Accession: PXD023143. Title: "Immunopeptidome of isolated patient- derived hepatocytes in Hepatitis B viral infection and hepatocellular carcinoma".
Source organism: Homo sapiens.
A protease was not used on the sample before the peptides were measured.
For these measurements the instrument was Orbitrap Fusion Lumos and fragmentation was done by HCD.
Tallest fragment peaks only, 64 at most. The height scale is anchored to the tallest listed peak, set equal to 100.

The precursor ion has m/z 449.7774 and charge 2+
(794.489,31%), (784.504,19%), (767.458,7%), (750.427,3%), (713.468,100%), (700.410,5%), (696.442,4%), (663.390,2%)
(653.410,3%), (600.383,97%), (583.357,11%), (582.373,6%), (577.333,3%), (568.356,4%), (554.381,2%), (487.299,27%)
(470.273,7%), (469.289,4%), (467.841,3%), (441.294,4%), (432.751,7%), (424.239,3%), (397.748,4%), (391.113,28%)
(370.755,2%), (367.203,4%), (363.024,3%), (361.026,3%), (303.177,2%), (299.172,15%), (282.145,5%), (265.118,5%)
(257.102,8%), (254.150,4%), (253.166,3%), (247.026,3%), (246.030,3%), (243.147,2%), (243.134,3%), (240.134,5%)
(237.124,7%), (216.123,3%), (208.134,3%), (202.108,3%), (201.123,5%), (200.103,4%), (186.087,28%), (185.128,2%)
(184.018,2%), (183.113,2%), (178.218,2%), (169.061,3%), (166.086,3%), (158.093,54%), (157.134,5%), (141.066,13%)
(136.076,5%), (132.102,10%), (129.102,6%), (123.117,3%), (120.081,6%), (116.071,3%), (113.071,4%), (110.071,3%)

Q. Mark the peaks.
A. y1 at 132.102, int AL-CO at 157.134, a2 at 158.093, b2-NH3 at 169.061, int AL at 185.128, b2 at 186.087, int AQ at 200.103, y2-NH3 at 243.134, b3-NH3 at 282.145, b3 at 299.172, y4-H2O at 469.289, y4-NH3 at 470.273, y4 at 487.299, b5 at 568.356, y5-NH3 at 583.357, y5 at 600.383, y6-NH3 at 696.442, y6 at 713.468, b7-NH3 at 750.427, b7 at 767.458, y7 at 784.504

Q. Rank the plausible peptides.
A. NALLRAQL (high, 95%)